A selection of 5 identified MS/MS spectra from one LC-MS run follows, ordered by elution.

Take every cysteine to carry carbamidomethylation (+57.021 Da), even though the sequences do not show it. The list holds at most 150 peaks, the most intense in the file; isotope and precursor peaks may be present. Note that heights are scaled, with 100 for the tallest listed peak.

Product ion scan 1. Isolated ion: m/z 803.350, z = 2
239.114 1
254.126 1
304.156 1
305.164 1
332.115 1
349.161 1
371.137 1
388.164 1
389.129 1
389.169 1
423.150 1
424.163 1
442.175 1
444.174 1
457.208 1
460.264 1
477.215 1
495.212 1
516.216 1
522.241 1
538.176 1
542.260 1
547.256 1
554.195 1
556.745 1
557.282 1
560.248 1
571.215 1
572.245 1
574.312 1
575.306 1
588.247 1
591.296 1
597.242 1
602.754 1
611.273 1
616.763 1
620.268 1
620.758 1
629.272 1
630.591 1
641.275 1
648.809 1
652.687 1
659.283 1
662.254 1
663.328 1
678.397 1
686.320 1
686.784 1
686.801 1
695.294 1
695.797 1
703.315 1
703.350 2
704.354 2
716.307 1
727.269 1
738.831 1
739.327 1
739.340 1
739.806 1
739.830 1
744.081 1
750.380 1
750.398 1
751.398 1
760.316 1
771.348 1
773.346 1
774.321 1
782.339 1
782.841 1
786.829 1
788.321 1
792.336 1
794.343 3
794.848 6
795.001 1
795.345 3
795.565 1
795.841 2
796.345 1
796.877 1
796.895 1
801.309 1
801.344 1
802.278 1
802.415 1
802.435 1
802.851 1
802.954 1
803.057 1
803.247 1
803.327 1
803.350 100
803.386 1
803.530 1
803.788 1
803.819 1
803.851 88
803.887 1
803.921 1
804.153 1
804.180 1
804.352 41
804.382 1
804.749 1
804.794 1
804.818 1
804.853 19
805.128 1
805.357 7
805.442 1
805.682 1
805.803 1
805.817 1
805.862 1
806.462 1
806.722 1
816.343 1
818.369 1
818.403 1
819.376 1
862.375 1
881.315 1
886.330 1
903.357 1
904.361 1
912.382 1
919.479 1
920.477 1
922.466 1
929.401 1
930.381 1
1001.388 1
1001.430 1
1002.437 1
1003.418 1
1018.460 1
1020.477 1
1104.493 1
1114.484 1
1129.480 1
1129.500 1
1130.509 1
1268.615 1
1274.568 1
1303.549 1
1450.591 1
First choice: EAMQQAEDENRER
Confidence in the match: high
Not ruled out: n/a
Modifications: none | Stretches of unproven order: none
Assigned peaks: 304.156: y2, 460.264: y3, 574.312: y4, 703.350: y5, 818.369: y6, 1018.460: y8, 1274.568: y10, 703.315: y11(2+), 738.831: y12(2+), 588.247: b5, 659.283: b6, 788.321: b7, 903.357: b8, 716.307: b12(2+), 557.282: y4-NH3, 686.320: y5-NH3, 801.344: y6-NH3, 929.401: y7-H2O, 930.381: y7-NH3, 1001.430: y8-NH3, 1129.480: y9-NH3, 629.272: y10-NH3(2+), 442.175: b4-H2O, 571.215: b5-NH3, 641.275: b6-H2O, 886.330: b8-NH3, 560.248: a5, 794.343: precursor-H2O(2+), 794.848: precursor-NH3(2+), 803.350: precursor(2+), 388.164: int MQQ, 444.174: int QAED, 457.208: int QQAE, 389.169: int MQQ iso1, 704.354: y5 iso1, 739.327: y12(2+) iso1, 739.830: y12(2+) iso2, 795.345: precursor-NH3(2+) iso1, 795.841: precursor-NH3(2+) iso2, 796.345: precursor-NH3(2+) iso3, 819.376: y6 iso1, 904.361: b8 iso1, 1002.437: y8-NH3 iso1

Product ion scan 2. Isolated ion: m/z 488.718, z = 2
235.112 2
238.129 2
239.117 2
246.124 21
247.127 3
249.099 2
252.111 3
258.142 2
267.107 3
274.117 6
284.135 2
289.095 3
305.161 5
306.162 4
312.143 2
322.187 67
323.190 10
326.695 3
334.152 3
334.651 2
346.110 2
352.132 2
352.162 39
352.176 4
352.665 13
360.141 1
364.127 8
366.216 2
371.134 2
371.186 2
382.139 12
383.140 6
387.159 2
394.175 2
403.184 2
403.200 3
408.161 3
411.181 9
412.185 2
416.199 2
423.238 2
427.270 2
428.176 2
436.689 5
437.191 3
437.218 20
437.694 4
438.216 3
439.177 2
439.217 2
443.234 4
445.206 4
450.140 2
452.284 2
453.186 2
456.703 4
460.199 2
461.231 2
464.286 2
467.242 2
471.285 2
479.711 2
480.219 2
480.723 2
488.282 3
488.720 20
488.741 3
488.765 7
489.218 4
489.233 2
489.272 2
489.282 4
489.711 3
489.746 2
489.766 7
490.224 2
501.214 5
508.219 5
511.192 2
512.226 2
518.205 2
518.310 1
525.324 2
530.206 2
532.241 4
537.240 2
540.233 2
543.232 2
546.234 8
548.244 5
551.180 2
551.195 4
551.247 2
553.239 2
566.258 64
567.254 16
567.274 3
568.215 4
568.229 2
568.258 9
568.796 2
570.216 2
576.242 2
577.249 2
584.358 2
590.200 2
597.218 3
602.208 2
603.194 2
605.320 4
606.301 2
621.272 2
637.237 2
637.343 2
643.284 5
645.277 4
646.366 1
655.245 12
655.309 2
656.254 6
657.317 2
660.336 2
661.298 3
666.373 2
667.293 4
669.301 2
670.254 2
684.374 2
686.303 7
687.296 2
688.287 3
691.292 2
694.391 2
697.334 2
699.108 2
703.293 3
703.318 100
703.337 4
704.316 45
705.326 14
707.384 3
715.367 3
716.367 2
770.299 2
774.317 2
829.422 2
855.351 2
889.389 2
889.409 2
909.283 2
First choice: SWHEDFR
Confidence in the match: fairly high
Not ruled out: n/a
Modifications: none | Stretches of unproven order: F6-R7
Assigned peaks: 322.187: y2, 437.218: y3, 566.258: y4, 703.318: y5, 352.162: y5(2+), 889.389: y6, 445.206: y6(2+), 274.117: b2, 411.181: b3, 655.245: b5, 305.161: y2-NH3, 548.244: y4-H2O, 686.303: y5-NH3, 436.689: y6-NH3(2+), 637.237: b5-H2O, 246.124: a2, 479.711: precursor-H2O(2+), 488.720: precursor(2+), 249.099: int HE-H2O, 267.107: int HE, 364.127: int HED-H2O, 382.139: int HED, 453.186: int WHE, 568.215: int WHED, 247.127: a2 iso1, 323.190: y2 iso1, 352.665: y5(2+) iso1, 383.140: int HED iso1, 412.185: b3 iso1, 437.191: y6-NH3(2+) iso1, 489.218: precursor(2+) iso1, 656.254: b5 iso1, 704.316: y5 iso1

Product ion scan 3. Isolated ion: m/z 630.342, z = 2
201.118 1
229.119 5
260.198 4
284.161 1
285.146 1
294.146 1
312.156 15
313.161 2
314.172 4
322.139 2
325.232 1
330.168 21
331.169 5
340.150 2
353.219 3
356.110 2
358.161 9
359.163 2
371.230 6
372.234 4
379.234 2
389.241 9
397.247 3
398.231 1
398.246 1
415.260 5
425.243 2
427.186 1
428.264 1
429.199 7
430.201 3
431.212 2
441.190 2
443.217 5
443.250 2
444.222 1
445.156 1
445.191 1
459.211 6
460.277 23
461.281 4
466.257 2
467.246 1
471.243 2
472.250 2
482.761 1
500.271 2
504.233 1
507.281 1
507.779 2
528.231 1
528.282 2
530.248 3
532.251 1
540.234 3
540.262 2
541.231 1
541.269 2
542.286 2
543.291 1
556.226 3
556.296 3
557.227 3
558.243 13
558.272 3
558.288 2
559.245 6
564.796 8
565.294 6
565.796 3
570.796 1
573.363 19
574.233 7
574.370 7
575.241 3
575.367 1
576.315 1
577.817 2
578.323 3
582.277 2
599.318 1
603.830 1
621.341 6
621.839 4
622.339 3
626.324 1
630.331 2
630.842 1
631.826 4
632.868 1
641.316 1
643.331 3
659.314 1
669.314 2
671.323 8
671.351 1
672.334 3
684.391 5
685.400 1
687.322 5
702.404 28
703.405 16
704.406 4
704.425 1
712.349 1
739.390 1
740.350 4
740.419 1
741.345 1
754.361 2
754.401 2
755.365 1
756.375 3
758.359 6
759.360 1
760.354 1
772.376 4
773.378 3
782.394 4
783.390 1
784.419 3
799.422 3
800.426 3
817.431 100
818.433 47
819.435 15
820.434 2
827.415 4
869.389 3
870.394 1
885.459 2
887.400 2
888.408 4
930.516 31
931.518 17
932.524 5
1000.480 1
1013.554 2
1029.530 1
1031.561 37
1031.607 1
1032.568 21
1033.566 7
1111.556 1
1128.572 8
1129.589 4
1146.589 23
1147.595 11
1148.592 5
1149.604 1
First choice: LDTLDELAEIK
Confidence in the match: high
Not ruled out: n/a
Modifications: none | Stretches of unproven order: I10-K11
Assigned peaks: 260.198: y2, 389.241: y3, 460.277: y4, 573.363: y5, 702.404: y6, 817.431: y7, 930.516: y8, 1031.561: y9, 1146.589: y10, 229.119: b2, 330.168: b3, 443.250: b4, 558.272: b5, 687.322: b6, 1000.480: b9, 371.230: y3-H2O, 684.391: y6-H2O, 799.422: y7-H2O, 1013.554: y9-H2O, 507.281: y9-H2O(2+), 1128.572: y10-H2O, 564.796: y10-H2O(2+), 312.156: b3-H2O, 425.243: b4-H2O, 540.262: b5-H2O, 669.314: b6-H2O, 782.394: b7-H2O, 621.341: precursor-H2O(2+), 314.172: int ELA, 340.150: int LDE-H2O, 358.161: int LDE, 429.199: int DELA, 443.217: int ELAE, 445.191: int DTLD, 459.211: int TLDE, 471.243: int LDEL, 313.161: b3-H2O iso1, 331.169: b3 iso1, 359.163: int LDE iso1, 430.201: int DELA iso1, 444.222: int ELAE iso1, 461.281: y4 iso1, 565.294: y10-H2O(2+) iso1, 565.796: y10-H2O(2+) iso2, 574.370: y5 iso1, 621.839: precursor-H2O(2+) iso1, 622.339: precursor-H2O(2+) iso2, 685.400: y6-H2O iso1, 703.405: y6 iso1, 704.406: y6 iso2, 818.433: y7 iso1, 819.435: y7 iso2, 820.434: y7 iso3, 931.518: y8 iso1, 932.524: y8 iso2, 1032.568: y9 iso1, 1033.566: y9 iso2, 1147.595: y10 iso1, 1148.592: y10 iso2, 1149.604: y10 iso3

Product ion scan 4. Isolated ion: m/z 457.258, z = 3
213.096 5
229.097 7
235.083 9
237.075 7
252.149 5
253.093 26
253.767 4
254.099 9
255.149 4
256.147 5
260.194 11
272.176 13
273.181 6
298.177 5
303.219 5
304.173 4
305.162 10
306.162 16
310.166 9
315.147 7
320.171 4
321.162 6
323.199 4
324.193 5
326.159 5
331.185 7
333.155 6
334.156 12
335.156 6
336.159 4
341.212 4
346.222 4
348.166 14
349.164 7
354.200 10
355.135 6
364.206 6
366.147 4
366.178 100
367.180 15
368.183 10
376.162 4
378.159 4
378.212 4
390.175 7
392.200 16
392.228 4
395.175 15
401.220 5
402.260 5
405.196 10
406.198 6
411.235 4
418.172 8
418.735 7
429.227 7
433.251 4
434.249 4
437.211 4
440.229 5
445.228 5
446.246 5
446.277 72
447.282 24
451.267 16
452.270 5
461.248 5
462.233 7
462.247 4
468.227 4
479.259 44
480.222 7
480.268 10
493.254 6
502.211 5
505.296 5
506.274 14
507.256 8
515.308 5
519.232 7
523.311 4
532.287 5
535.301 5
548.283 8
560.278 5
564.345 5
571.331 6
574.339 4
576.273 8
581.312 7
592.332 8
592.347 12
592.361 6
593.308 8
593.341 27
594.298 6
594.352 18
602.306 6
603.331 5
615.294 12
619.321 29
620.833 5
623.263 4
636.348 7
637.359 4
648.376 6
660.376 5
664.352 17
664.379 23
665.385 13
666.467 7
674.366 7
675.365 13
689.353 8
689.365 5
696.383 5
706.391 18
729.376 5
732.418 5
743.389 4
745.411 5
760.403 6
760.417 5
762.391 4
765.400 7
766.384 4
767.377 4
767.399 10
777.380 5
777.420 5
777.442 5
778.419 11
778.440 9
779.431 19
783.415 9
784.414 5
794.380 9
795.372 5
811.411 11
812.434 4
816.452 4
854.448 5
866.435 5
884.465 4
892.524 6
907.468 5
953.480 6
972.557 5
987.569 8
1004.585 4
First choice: IDHLLNAFWIK
Confidence in the match: high
Not ruled out: n/a
Modifications: none | Stretches of unproven order: I1-D2, I10-K11
Assigned peaks: 260.194: y2, 446.277: y3, 593.341: y4, 664.379: y5, 778.419: y6, 1004.585: y8, 571.331: y9(2+), 366.178: b3, 479.259: b4, 592.347: b5, 706.391: b6, 777.420: b7, 987.569: y8-NH3, 348.166: b3-H2O, 461.248: b4-H2O, 574.339: b5-H2O, 689.353: b6-NH3, 760.403: b7-NH3, 907.468: b8-NH3, 603.331: b10-H2O(2+), 451.267: a4, 564.345: a5, 333.155: int NAF, 519.232: int NAFW, 367.180: b3 iso1, 447.282: y3 iso1, 452.270: a4 iso1, 665.385: y5 iso1

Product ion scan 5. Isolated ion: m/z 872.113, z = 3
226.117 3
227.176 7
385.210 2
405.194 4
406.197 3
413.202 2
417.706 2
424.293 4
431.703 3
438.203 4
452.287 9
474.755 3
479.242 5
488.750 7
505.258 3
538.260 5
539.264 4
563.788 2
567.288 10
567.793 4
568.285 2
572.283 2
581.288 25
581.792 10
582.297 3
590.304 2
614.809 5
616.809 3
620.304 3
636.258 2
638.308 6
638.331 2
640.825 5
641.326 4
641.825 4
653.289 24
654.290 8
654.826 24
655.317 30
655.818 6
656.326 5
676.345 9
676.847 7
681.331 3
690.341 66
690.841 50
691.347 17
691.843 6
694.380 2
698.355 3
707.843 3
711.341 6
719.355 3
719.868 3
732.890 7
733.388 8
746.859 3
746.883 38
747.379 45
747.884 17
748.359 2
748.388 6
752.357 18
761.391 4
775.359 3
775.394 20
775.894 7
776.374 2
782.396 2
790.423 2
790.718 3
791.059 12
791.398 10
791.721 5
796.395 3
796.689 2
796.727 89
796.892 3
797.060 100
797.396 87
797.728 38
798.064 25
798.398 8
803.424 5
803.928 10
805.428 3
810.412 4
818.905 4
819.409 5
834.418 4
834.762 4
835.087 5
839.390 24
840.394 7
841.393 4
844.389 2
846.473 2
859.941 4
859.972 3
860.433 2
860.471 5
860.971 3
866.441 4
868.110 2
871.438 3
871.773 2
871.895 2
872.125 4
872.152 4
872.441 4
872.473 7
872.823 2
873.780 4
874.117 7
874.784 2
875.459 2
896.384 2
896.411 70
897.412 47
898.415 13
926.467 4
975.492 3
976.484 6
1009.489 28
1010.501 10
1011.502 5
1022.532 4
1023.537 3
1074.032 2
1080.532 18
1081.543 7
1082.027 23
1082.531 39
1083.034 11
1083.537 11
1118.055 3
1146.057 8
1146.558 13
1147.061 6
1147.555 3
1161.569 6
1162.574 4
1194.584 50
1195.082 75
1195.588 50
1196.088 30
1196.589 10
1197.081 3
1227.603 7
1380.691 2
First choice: LLPGAPDSLHSLWFAIGSVDSFER
Confidence in the match: high
Not ruled out: n/a
Modifications: none | Stretches of unproven order: G4-A5, P6-W13, F22-R24
Assigned peaks: 226.117: y3(2+), 538.260: y4, 653.289: y5, 752.357: y6, 839.390: y7, 896.411: y8, 1009.489: y9, 1080.532: y10, 1227.603: y11, 1082.027: y19(2+), 1146.057: y21(2+), 1194.584: y22(2+), 796.727: y22(3+), 834.418: y23(3+), 227.176: b2, 452.287: b5, 803.424: b15(2+), 859.972: b16(2+), 636.258: y5-NH3, 733.388: b8-H2O, 846.473: b9-H2O, 424.293: a5, 866.441: precursor-NH3(3+), 405.194: int WFA, 413.202: int PDSL, 539.264: y4 iso1, 654.290: y5 iso1, 797.060: y22(3+) iso1, 797.396: y22(3+) iso2, 797.728: y22(3+) iso3, 840.394: y7 iso1, 841.393: y7 iso2, 860.471: b16(2+) iso1, 860.971: b16(2+) iso2, 897.412: y8 iso1, 898.415: y8 iso2, 1010.501: y9 iso1, 1011.502: y9 iso2, 1081.543: y10 iso1, 1082.531: y19(2+) iso1, 1083.034: y19(2+) iso2, 1083.537: y19(2+) iso3, 1146.558: y21(2+) iso1, 1147.061: y21(2+) iso2, 1147.555: y21(2+) iso3, 1195.082: y22(2+) iso1, 1195.588: y22(2+) iso2, 1196.088: y22(2+) iso3

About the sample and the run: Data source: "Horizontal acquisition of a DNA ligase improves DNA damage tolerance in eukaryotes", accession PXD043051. Sample from Adineta vaga. Bdelloid rotifer Adineta vaga was exposed to X-ray radiation and its soluble proteome was compared with non-irradiated animals at several times after irradiation. The aim was to find proteins induced by ionizing radiation, such as a horizontally acquired DNA ligase. The sample: material: whole animal soluble protein extract. The sample was digested using trypsin. The mass spectrometer was timsTOF Pro.